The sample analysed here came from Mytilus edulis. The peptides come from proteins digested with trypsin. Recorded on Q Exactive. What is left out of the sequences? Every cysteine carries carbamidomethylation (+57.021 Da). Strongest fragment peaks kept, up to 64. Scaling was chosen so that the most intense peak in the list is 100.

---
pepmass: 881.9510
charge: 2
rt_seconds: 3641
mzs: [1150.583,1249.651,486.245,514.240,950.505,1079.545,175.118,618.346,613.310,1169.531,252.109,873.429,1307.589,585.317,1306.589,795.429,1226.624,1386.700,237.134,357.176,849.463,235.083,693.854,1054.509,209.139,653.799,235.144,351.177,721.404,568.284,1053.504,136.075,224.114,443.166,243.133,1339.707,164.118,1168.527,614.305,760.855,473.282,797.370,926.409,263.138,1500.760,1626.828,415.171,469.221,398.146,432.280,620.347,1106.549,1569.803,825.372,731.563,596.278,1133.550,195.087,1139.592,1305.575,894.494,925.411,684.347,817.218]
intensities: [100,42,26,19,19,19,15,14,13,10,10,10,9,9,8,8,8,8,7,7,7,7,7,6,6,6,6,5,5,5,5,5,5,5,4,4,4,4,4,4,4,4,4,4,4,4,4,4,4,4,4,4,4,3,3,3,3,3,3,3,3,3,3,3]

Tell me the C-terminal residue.
Arginine, R.

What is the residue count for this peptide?
The peptide has 15 residues.

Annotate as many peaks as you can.
  175.118 y1
  473.282 y4
  620.347 y5
  721.404 y6
  849.463 y7
  950.505 y8
  1079.545 y9
  1150.583 y10
  1249.651 y11
  1386.700 y12
  693.854 y12^2
  1500.760 y13
  263.138 b2
  514.240 b4
  613.310 b5
  684.347 b6
  1133.550 y10-NH3
  596.278 b5-NH3
  235.144 a2
  486.245 a4
  585.317 a5
  873.429 prec-NH3^2
  209.139 HV-CO internal
  224.114 NH-CO internal
  237.134 HV internal
  252.109 NH internal
  351.177 NHV internal
  415.171 YNH internal
  136.075 imm(Y)

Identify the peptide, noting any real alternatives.
VYNHVAETQTFNALR
Confidence: confident
Another precursor seems to contribute: IENVHDKEVEFMDR, charge 2, m/z 880.92; its peaks: b2 243.133, b3 357.176, y7 925.411, y8 1053.504, y9 1168.527